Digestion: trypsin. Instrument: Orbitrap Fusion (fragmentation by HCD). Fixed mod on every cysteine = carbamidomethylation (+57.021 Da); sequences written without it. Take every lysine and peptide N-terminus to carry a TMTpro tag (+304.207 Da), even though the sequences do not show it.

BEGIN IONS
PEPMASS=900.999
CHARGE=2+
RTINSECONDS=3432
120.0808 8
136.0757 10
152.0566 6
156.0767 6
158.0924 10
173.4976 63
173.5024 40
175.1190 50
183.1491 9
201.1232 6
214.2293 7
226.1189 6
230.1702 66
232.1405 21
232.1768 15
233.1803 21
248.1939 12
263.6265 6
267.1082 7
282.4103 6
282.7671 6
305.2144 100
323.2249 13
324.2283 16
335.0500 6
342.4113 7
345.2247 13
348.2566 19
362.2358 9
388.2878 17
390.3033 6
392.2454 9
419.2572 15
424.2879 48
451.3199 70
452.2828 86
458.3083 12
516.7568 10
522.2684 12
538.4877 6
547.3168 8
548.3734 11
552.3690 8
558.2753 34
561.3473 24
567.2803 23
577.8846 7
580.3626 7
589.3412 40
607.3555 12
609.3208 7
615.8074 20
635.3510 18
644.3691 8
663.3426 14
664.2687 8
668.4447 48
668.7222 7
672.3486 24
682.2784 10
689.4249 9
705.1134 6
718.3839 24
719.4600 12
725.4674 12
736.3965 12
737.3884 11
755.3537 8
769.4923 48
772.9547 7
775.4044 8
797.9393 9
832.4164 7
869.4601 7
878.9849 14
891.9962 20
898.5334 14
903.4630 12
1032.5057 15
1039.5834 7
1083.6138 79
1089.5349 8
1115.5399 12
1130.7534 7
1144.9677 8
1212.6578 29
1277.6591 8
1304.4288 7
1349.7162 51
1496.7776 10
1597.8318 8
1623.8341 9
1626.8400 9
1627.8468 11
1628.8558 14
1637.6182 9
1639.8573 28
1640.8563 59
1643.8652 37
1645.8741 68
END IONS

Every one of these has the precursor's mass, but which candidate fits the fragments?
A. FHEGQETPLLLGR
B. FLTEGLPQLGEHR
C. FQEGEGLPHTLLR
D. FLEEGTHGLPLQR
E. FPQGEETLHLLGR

Choose A, FHEGQETPLLLGR. Tally of matched b and y ions: 20 for A, 3 for B, 3 for C, 3 for D and 7 for E.

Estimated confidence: secure, 99%
Peak annotations:
cleaved tag: 305.2144
b1: 452.2828
y10: 1083.6138
y12: 1349.7162
y1: 175.1190
y7: 769.4923
a1: 424.2879
y6: 668.4447
b2: 589.3412
b7-H2O²⁺: 558.2753
y11: 1212.6578
b3: 718.3839
b9²⁺: 672.3486
a2: 561.3473
b7²⁺: 567.2803
y2: 232.1405
b8²⁺: 615.8074
p-H2O²⁺: 891.9962
int. PLL: 324.2283
b6: 1032.5057
b9-H2O²⁺: 663.3426
y8: 898.5334
y3: 345.2247
b5: 903.4630
y4: 458.3083
b7-H2O: 1115.5399
y1-NH3: 158.0924
b6²⁺: 516.7568
b4: 775.4044
F immonium: 120.0808
int. HE: 267.1082